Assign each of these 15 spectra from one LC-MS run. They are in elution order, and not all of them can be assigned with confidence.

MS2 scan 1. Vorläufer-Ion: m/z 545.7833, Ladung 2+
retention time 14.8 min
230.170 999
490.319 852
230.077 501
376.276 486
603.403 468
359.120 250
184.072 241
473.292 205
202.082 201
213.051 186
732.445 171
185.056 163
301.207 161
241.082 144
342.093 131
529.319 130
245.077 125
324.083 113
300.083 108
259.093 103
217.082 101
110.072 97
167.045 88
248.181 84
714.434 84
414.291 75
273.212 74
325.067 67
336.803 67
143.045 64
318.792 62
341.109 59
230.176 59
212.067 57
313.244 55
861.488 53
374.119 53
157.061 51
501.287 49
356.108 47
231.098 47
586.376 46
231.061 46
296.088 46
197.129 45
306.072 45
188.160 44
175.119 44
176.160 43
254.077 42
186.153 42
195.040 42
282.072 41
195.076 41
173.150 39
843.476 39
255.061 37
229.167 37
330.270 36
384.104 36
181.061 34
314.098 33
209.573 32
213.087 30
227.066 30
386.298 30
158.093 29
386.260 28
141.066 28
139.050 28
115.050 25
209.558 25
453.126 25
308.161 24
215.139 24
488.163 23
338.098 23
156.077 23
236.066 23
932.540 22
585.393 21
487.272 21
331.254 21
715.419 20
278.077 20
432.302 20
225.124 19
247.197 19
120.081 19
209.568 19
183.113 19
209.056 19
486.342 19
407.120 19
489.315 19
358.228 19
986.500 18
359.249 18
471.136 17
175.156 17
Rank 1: no peptide assigned
Precursor neutral mass: 1089.552 Da

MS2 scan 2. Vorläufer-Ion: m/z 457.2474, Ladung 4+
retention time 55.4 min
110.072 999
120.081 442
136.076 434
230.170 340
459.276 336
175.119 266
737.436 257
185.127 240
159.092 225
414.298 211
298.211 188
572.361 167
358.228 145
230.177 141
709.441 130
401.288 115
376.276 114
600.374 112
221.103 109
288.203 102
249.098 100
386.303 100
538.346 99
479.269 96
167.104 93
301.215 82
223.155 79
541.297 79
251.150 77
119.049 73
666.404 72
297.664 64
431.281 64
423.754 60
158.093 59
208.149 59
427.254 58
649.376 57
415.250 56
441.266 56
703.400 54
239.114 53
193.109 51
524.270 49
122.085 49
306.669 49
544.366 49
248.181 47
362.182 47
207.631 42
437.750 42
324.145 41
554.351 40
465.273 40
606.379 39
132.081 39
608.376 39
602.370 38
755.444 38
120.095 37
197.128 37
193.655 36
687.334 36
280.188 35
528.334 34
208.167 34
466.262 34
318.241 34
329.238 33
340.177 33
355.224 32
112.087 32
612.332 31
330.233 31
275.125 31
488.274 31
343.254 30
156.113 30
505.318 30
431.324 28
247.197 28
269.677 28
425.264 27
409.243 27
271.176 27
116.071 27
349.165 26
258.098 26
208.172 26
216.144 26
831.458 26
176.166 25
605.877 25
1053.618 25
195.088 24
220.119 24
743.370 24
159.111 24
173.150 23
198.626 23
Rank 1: no confident match
Precursor neutral mass: 1824.960 Da

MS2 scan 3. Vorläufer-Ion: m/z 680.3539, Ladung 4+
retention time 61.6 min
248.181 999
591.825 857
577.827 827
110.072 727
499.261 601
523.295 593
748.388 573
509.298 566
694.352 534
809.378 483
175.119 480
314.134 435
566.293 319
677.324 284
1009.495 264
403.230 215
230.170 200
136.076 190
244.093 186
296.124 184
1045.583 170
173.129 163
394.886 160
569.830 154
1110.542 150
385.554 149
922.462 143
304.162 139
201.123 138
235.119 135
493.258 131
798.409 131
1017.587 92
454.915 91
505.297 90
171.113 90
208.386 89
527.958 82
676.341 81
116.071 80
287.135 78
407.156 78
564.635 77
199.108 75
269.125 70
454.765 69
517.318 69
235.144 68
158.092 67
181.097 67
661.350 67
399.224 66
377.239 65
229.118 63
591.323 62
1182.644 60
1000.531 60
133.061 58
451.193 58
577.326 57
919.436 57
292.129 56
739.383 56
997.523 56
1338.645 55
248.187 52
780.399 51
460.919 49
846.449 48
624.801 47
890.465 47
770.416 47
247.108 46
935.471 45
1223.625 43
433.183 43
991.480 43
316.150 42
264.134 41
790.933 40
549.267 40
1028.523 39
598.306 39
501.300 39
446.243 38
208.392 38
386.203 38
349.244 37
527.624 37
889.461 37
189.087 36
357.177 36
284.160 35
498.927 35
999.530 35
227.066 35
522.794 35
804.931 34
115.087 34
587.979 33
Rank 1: unknown
Precursor neutral mass: 2717.386 Da

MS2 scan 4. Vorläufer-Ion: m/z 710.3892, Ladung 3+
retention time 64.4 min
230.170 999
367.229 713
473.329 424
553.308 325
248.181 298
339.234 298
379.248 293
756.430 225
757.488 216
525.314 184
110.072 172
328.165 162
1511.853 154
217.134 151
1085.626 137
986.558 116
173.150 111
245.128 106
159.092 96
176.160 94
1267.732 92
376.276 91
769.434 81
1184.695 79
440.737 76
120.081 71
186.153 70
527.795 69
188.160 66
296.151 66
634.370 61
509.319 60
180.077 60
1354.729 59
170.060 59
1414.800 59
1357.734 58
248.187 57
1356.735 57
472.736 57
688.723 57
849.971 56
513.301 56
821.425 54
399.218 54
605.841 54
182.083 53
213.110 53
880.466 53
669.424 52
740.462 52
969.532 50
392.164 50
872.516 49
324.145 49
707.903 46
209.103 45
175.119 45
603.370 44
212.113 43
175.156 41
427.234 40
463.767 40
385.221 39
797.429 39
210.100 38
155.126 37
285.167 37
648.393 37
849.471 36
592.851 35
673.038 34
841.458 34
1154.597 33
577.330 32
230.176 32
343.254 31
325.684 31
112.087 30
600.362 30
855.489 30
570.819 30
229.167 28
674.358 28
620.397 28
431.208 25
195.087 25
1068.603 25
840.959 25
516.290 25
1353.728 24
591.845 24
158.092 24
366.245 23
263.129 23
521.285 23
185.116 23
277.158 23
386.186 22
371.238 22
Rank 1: unknown
Precursor neutral mass: 2128.146 Da
Some peaks fit a peptide that may have been co-isolated: [+229.1629]-HWPFM[+15.9949]VVNDAGRPK[+229.1629], 3+, precursor 710.06. Ions: y1 376.276, y2 473.329, b2 553.308, y5 757.488, b4 797.429, y6 872.516, y7 986.558, y8 1085.626, y9 1184.695

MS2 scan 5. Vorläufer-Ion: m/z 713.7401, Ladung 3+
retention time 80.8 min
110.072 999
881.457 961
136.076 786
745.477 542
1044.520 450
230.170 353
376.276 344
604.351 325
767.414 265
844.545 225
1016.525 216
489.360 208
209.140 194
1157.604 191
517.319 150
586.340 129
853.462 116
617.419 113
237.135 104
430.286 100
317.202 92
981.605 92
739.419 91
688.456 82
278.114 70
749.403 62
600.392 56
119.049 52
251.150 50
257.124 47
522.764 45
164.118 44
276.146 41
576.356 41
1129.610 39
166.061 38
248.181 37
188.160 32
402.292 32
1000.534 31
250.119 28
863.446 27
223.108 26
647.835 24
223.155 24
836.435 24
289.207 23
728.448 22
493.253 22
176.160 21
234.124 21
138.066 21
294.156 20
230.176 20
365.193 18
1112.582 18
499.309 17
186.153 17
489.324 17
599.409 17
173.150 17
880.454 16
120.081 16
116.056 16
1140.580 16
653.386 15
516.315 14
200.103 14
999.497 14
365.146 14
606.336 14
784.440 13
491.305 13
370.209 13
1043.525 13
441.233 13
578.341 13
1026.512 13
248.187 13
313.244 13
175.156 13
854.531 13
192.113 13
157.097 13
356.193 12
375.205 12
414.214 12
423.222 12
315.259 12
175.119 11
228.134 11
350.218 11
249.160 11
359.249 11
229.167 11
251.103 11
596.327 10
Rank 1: no peptide assigned
Precursor neutral mass: 2138.198 Da

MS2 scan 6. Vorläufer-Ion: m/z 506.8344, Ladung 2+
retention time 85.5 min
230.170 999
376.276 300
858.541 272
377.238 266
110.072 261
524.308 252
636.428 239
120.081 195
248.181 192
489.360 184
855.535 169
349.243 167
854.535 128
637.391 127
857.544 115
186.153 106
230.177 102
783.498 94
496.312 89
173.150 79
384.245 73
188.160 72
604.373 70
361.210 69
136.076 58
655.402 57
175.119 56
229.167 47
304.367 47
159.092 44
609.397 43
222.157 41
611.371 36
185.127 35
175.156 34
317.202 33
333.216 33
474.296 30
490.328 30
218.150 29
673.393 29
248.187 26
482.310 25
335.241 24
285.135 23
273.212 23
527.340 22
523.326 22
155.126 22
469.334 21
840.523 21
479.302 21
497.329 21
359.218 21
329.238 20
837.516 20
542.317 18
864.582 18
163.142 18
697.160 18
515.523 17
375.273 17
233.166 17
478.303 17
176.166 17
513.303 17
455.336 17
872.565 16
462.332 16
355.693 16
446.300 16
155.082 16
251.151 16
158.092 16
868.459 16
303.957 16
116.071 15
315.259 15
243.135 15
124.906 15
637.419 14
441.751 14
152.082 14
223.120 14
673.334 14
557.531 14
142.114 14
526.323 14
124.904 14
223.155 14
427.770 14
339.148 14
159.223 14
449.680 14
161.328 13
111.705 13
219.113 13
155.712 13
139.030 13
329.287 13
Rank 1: no confident match
Precursor neutral mass: 1011.654 Da

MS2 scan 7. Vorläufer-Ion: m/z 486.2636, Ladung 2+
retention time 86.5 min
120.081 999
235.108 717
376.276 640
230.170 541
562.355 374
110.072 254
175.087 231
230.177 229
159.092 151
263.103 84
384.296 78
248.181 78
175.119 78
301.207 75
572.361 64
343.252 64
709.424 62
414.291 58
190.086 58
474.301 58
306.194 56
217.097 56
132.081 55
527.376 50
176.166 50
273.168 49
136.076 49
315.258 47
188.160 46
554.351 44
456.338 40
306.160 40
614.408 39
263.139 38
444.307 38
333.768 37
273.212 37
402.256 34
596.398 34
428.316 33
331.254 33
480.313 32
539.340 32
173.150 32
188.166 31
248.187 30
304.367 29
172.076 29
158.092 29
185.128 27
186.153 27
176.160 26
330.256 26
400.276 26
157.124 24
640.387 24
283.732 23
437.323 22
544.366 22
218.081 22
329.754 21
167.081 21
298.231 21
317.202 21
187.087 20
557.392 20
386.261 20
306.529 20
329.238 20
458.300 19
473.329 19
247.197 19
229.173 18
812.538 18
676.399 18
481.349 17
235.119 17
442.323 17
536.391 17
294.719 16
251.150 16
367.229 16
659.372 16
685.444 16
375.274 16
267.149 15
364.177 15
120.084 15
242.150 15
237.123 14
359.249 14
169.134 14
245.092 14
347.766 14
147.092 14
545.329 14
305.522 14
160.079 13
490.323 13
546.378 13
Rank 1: unassigned
Precursor neutral mass: 970.513 Da

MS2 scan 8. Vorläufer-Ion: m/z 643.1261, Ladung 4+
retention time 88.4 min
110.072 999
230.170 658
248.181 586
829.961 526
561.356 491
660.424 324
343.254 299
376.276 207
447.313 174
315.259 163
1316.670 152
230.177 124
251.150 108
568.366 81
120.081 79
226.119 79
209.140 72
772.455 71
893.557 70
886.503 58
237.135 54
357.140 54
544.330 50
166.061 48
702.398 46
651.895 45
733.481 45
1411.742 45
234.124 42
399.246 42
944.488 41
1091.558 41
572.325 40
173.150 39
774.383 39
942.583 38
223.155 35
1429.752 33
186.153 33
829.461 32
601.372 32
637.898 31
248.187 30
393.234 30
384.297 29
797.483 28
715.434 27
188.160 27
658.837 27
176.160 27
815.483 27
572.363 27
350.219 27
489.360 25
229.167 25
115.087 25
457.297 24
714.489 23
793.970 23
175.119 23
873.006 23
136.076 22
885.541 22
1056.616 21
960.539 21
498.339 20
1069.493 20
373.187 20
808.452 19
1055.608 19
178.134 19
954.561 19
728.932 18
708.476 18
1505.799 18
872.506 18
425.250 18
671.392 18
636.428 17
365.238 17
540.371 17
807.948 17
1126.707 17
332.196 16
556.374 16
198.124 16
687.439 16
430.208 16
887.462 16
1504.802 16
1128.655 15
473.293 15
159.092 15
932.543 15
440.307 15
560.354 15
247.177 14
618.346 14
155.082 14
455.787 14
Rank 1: unidentified
Precursor neutral mass: 2568.475 Da
Some peaks fit a peptide that may have been co-isolated: [+229.1629]-ATATQLLQHPFIK[+229.1629], 3+, precursor 642.72. Ions: y1 376.276, b3 473.293, y2 489.360, y3 636.428, b5 702.398, y4 733.481, b6 815.483

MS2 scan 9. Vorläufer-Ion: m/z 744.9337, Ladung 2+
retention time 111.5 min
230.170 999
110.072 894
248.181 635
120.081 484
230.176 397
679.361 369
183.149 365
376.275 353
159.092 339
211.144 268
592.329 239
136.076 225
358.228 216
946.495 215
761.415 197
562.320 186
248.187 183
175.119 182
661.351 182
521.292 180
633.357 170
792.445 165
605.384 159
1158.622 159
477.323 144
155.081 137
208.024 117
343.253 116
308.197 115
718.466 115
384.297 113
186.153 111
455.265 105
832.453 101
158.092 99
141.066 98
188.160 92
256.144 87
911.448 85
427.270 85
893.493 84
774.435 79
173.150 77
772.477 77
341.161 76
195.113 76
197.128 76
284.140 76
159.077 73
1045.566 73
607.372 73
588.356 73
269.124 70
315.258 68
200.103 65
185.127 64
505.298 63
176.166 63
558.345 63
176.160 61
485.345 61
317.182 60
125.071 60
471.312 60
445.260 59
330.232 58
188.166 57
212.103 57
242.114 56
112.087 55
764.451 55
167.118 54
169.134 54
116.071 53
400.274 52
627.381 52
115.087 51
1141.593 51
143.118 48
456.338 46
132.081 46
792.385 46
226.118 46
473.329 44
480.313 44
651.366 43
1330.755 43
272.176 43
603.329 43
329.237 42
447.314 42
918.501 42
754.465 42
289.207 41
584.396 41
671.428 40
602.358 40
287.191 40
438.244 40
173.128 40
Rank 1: no reliable match
Precursor neutral mass: 1487.853 Da

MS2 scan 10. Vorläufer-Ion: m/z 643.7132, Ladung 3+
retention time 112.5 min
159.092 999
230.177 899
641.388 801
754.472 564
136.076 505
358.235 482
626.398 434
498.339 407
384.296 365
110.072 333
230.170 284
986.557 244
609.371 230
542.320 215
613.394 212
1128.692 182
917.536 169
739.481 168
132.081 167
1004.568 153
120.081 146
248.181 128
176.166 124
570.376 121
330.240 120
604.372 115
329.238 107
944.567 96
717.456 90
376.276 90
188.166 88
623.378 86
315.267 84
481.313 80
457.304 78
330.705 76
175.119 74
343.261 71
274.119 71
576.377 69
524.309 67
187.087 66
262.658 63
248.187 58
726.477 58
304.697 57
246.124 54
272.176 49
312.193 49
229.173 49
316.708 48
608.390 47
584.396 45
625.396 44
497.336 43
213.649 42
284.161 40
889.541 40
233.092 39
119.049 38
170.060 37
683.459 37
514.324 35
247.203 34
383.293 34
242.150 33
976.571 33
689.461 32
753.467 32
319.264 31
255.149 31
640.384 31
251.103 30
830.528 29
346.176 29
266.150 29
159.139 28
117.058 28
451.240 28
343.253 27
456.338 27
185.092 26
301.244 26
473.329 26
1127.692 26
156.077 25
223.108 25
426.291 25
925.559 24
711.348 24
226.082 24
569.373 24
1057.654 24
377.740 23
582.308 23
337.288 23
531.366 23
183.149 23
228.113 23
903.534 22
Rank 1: unassigned
Precursor neutral mass: 1928.118 Da

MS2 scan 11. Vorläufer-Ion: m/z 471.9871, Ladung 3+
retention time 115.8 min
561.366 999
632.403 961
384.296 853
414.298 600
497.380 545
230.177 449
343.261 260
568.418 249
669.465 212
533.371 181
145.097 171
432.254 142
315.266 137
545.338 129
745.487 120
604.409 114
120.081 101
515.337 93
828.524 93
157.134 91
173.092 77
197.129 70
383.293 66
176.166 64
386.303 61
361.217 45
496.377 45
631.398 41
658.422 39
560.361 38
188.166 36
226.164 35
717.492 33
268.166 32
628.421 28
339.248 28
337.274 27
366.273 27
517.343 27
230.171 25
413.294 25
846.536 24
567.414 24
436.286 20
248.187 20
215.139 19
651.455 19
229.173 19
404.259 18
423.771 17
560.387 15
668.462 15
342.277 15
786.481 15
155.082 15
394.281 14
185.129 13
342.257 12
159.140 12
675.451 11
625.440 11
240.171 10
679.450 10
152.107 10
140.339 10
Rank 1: unassigned
Precursor neutral mass: 1412.939 Da

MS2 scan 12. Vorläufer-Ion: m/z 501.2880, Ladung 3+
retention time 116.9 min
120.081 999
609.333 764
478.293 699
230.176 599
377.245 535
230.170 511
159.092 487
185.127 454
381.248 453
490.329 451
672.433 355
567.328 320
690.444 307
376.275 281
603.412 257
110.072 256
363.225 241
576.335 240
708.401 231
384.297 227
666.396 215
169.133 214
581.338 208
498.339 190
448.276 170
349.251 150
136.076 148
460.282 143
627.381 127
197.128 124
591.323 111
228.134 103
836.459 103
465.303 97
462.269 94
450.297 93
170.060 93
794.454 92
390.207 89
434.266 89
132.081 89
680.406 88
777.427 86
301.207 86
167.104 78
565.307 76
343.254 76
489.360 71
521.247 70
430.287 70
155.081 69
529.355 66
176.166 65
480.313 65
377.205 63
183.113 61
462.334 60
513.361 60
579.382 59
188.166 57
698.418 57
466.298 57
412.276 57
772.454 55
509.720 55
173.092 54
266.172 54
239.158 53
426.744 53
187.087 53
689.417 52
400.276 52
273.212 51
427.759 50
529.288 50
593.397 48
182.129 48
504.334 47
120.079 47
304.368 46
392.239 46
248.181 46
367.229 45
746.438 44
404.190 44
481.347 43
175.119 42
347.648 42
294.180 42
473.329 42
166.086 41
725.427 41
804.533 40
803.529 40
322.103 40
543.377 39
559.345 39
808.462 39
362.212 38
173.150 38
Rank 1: no reliable match
Precursor neutral mass: 1500.842 Da

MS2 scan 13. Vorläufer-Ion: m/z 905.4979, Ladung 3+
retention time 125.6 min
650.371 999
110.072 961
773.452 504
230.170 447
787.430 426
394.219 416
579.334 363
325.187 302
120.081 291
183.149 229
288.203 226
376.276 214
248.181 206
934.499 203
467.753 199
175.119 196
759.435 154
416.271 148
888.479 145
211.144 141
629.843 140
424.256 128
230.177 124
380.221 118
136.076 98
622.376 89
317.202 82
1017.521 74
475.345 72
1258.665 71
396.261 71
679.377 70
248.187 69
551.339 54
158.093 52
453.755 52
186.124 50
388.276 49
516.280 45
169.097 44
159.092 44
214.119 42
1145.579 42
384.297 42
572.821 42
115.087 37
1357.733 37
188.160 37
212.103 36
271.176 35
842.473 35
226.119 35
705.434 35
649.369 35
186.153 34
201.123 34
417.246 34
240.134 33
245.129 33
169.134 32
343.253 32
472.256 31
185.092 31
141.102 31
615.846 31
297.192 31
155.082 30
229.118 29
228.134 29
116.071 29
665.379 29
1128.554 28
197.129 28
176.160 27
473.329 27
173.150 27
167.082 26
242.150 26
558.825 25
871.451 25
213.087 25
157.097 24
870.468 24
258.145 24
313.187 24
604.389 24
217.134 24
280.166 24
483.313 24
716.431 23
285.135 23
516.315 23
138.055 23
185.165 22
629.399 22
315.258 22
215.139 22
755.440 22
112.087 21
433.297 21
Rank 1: none found
Precursor neutral mass: 2713.472 Da

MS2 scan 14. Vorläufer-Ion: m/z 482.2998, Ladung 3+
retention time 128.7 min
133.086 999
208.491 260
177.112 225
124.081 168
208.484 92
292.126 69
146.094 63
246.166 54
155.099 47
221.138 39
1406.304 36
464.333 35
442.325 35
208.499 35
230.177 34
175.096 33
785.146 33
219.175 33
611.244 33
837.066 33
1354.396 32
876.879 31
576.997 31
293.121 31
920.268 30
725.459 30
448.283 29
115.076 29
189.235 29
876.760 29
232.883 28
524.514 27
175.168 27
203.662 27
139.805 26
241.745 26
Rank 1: unassigned
Precursor neutral mass: 1443.878 Da

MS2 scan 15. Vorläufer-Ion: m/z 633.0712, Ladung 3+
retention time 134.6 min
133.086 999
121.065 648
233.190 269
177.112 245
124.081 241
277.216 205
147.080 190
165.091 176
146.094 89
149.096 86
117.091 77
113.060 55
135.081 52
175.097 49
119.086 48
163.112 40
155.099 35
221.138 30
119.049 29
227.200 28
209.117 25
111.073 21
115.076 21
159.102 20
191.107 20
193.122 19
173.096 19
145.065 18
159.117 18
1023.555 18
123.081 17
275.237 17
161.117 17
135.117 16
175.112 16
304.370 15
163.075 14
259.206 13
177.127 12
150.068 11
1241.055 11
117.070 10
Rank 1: no peptide assigned
Precursor neutral mass: 1896.192 Da

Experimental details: The sample derives from Homo sapiens. Conditions of this sample: run type: fraction series; material: cells; fraction: 8. The proteins underwent trypsin digestion. Instrument: Q Exactive HF (fragmentation by HCD).